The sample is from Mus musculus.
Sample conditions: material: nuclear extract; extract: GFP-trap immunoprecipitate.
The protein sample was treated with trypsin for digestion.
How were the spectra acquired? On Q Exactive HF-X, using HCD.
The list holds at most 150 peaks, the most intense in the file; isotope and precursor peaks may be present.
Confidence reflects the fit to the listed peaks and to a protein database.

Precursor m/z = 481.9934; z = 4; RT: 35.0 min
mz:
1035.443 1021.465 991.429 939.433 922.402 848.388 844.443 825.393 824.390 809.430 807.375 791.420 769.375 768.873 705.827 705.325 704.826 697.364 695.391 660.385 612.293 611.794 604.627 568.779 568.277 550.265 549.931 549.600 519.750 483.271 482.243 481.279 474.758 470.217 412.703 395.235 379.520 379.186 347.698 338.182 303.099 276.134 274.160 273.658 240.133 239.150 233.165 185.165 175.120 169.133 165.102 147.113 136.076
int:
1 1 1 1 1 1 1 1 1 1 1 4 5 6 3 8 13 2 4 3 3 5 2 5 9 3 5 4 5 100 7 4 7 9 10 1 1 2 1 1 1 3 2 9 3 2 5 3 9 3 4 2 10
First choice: IFQKGESPVDYDGGRTR
Match confidence: very strong
Modifications: none; Elemental formula: C83H129N25O28; Theoretical neutral mass: 1923.9439 Da; Precursor mass error: +0.3 ppm; Share of listed intensity explained: 43%; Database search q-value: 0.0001; Source protein: Protein disulfide-isomerase A6 (Pdia6, Q922R8)
Peaks accounted for: 175.120 [y1], 273.658 [y5++], 412.703 [y7++], 939.433 [y8], 470.217 [y8++], 519.750 [y9++], 568.277 [y10++], 379.186 [y10+++], 611.794 [y11++], 704.826 [y13++], 768.873 [y14++], 604.627 [y16+++], 807.375 [y7-NH3], 922.402 [y8-NH3], 1021.465 [y9-NH3], 233.165 [a2], 276.134 [int. FQ], 136.076 [Y immonium], 274.160 [y5++ M+1], 379.520 [y10+++ M+1], 568.779 [y10++ M+1], 612.293 [y11++ M+1], 705.325 [y13++ M+1], 705.827 [y13++ M+2], 769.375 [y14++ M+1]